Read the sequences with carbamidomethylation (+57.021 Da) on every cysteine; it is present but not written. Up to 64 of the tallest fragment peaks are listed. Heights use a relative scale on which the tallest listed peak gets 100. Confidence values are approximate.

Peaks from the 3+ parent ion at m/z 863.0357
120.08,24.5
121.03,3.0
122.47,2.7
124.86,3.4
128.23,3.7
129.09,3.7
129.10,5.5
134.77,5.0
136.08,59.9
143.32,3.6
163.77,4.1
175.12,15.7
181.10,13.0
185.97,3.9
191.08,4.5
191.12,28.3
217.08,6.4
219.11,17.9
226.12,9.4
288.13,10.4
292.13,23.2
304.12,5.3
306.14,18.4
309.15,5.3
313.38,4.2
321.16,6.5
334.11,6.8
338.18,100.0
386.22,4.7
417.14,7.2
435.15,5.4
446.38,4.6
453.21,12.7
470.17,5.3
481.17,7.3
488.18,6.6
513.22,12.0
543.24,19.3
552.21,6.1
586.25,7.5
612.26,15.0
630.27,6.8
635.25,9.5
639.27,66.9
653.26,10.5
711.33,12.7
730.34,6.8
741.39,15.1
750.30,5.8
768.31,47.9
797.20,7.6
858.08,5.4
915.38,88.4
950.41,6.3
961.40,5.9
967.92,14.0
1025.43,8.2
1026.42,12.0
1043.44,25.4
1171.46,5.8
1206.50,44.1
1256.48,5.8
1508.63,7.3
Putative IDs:
1. AFSMDTPGATTDSVYQFEGEDYR [99%]
Error: -0.2 ppm
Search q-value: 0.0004
Precursor neutral mass: 2586.085 Da
Residues the ladder does not order: A1-F2, M4-D5, G8-V14, G19-E20
Ions assigned: y1 = 175.12, y2 = 338.18, y3 = 453.21, y5 = 639.27, y6 = 768.31, y7 = 915.38, y8 = 1043.44, y9 = 1206.50, y17(2+) = 967.92, b2 = 219.11, b3 = 306.14, b5 = 552.21, b6 = 653.26, b7 = 750.30, y2-17 = 321.16, y8-18 = 1025.43, y8-17 = 1026.42, y8-18(2+) = 513.22, b3-18 = 288.13, b6-18 = 635.25, b10-18 = 961.40, a2 = 191.12, internal DT = 217.08, internal PGA = 226.12, internal YQ = 292.13, internal TDS = 304.12, internal SMD = 334.11, internal SMDT = 435.15, internal FSMD = 481.17, internal PGATTD = 543.24, immonium F = 120.08, immonium Y = 136.08

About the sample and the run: Peptides were generated by digestion with trypsin. Spectra were acquired on Orbitrap Fusion.